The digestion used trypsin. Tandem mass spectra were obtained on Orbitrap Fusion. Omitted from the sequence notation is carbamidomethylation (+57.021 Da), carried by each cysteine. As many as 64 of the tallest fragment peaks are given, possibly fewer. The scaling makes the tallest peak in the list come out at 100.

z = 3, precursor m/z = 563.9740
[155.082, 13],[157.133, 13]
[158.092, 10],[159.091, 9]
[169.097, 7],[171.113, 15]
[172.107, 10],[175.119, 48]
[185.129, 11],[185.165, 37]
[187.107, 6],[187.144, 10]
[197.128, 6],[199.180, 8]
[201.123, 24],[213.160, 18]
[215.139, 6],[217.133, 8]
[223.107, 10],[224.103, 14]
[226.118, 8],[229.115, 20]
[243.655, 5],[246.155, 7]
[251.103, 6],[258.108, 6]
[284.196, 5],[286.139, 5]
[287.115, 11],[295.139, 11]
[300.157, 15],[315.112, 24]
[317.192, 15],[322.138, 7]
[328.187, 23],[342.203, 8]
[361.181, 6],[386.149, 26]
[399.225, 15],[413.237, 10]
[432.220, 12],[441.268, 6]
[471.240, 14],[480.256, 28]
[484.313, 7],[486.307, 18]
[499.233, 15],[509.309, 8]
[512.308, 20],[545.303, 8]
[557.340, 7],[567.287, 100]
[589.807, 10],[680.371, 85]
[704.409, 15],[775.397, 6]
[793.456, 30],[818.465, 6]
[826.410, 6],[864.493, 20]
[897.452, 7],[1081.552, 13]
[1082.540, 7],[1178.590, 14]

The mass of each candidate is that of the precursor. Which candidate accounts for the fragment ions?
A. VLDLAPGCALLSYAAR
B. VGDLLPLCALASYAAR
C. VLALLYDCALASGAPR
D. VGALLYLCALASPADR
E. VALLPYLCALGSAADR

Choice A (VLDLAPGCALLSYAAR). Matched b and y ions stand at 17 for A, 5 for B, 4 for C, 2 for D and 5 for E.

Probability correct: 90%
Peak identities: 155.082 = internal-PG, 157.133 = internal-LA-CO, 158.092 = y1-NH3, 169.097 = internal-AP, 175.119 = y1, 185.129 = internal-LA, 185.165 = a2, 201.123 = internal-LS, 213.160 = b2, 223.107 = internal-SY-CO, 226.118 = internal-APG, 246.155 = y2, 251.103 = internal-SY, 300.157 = internal-DLA, 315.112 = internal-PGC, 317.192 = y3, 322.138 = internal-SYA, 328.187 = b3, 342.203 = internal-LDL, 386.149 = internal-APGC, 413.237 = internal-LDLA, 441.268 = b4, 480.256 = y4, 484.313 = a5, 499.233 = internal-PGCAL, 512.308 = b5, 567.287 = y5, 589.807 = y11++, 680.371 = y6, 793.456 = y7, 826.410 = b8, 864.493 = y8, 897.452 = b9, 1081.552 = y10, 1178.590 = y11